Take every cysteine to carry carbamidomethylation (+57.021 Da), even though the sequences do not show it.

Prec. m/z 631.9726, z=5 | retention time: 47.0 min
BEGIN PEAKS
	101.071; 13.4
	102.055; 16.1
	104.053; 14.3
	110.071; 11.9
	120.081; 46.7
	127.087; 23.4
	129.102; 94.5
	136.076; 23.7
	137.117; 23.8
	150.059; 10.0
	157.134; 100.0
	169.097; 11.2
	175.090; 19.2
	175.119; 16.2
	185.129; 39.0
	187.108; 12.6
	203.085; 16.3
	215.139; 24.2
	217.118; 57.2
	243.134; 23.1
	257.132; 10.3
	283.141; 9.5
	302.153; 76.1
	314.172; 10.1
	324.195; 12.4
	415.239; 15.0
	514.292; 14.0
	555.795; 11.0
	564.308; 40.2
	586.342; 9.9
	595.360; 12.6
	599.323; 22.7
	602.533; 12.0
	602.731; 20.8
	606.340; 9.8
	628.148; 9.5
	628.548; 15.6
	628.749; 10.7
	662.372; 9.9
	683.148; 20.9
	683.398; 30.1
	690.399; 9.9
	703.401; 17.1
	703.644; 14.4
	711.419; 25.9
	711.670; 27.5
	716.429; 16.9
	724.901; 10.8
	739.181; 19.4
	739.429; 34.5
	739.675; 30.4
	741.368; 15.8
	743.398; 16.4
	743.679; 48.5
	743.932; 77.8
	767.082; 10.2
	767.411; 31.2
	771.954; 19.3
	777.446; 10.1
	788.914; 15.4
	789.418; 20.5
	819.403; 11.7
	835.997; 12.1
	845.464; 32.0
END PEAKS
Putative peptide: ALELTGLKVFGNEIKLEKPKGKDSKKER
Match probability: 0.90
Calculated monoisotopic mass: 3154.8078 Da
Precursor error: +6.0 ppm
Source protein: Nucleolin (NCL, P19338)
Position in protein: 363-390
Precursor neutral mass: 3154.827 Da
Stretches of unproven order: A1-L2, L4-K8, V9-E13, L16-D23, S24-E27
Explained peaks: 102.055 -> E immonium | 120.081 -> F immonium | 157.134 -> a2 | 175.119 -> y1 | 185.129 -> b2 | 314.172 -> b3 | 324.195 -> y5++ | 595.360 -> y15+++ | 771.954 -> y13++ | 777.446 -> y20+++ | 835.997 -> y14++

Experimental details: Sample species: Homo sapiens. Sample conditions: material: cell lysate; method: SILAC, Q Exactive; silac pair: MCF-10A vs MCF-7. The peptides result from digestion with trypsin. Peptides were fragmented with HCD.